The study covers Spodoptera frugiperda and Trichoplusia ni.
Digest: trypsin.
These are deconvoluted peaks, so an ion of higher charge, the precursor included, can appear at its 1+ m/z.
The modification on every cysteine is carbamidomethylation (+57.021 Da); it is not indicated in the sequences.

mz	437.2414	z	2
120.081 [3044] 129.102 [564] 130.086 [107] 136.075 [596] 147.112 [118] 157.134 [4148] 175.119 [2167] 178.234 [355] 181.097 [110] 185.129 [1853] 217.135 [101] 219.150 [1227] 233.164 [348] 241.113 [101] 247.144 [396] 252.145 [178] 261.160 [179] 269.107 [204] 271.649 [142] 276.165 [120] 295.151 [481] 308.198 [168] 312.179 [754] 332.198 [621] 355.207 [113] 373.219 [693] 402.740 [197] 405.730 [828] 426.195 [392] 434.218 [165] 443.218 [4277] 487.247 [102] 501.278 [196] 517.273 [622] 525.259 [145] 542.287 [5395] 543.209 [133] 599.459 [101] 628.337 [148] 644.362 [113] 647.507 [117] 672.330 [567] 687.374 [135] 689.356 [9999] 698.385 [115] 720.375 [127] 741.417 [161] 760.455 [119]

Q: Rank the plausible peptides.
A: ALFVMHR
Probability correct: 0.95
Other contenders: nothing close

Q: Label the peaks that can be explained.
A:
  120.081 Imm-F
  157.134 a2
  175.119 y1
  185.129 b2
  219.150 internal FV-CO
  233.164 internal LF-CO
  241.113 internal MH-CO
  247.144 internal FV
  261.160 internal LF
  269.107 internal MH
  271.649 y4^2+
  295.151 y2-NH3
  312.179 y2
  332.198 b3
  426.195 y3-NH3
  443.218 y3
  525.259 y4-NH3
  542.287 y4
  672.330 y5-NH3
  689.356 y5

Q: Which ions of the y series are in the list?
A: y1, y2, y3, y4 and y5.

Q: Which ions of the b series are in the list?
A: b2 and b3.

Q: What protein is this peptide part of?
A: Myelin expression factor 2 isoform X1 (LOC118273990, A0A9R0DBK3, Spodoptera frugiperda), residues 95 to 101; it is shared, with other genes numbering 1.

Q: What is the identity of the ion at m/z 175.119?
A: It is y1 at m/z 175.119: the last residue (R), charge 1+.